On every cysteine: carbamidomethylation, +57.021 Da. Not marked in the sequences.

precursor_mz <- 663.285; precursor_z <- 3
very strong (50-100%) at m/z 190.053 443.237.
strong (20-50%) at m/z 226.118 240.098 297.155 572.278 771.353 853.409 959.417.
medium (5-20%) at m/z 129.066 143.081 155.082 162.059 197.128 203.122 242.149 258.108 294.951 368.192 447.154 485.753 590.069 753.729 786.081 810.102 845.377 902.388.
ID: [+42.0106]-M[+15.9949]EQPGAAASGAGGGSEEPGGGR, 90%
Mods: acetylation on the N-terminus and oxidation on M1 | Molecular formula: C77H122N26O34S | Intensity explained: 77% | Bond coverage: 7 of 21 | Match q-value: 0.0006 | Organism: Homo sapiens | Measured neutral mass: 1986.833 Da
Annotation:
129.066 internal GA
143.081 internal AA
155.082 internal PG
162.059 a1
190.053 b1
226.118 internal QP
240.098 internal EQ-H2O
258.108 internal EQ
297.155 internal PGAA
368.192 internal PGAAA
443.237 y5
447.154 b3
572.278 y6
771.353 y19 2+
845.377 y9
902.388 y10
959.417 y11

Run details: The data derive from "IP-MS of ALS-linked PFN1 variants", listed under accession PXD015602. The sample was taken from Homo sapiens. The protease used was trypsin. Acquisition details: instrument Q Exactive, fragmentation HCD.